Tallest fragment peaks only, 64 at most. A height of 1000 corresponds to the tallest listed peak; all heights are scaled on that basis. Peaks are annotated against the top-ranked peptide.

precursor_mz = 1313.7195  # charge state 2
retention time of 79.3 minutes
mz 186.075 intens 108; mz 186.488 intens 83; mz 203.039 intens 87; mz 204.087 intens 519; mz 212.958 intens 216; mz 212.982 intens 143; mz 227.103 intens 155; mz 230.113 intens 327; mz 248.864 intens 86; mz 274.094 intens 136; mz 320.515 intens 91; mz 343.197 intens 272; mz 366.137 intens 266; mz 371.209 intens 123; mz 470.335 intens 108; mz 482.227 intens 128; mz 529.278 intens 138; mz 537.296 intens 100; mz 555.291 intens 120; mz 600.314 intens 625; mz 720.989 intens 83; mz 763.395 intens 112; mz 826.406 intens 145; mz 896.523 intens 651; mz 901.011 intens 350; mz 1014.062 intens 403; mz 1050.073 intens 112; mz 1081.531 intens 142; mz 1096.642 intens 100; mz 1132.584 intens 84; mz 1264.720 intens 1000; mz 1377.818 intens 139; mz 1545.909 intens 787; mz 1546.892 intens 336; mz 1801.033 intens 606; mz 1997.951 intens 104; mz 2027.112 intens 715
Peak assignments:
470.335: y4+
896.523: y8+
1096.642: y10+ +SL
1264.720: y12+ +PA
1377.818: y13+ +L
1545.909: y15+ +PA
1801.033: y18+ +PGT
901.011: y18++
2027.112: y20+ +PE
1014.062: y20++
230.113: b2+ +TQ
343.197: b3+ +L
529.278: b4+ +W
600.314: b5+ +A
826.406: b7+ +PE
1081.531: b10+ +PGT
227.103: internal-PE
371.209: internal-LWA
482.227: internal-PEPGT
Possible identities: {"TQLWAPEPGTPALPASLPSQNPILK": 0.90}
Precursor mass error: +3.0 ppm
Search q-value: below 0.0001
Source protein: Serrate RNA effector molecule homolog (SRRT, A4IFB1)
Taxon: Bos taurus
Measured neutral mass: 2625.424 Da
Residues whose order the peaks leave open: T1-Q2, P6-E7, P8-T10, P11-A12, P14-A15, S16-L17, P18-N21, P22-K25

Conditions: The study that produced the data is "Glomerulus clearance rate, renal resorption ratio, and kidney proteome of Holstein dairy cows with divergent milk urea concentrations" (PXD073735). The sample was taken from Bos taurus. Experimental condition: strain: German Holstein; material: kidney cortex and medulla; medium: total mixed ration, 15% crude protein. Protease used: trypsin. Instrument used: Q Exactive HF.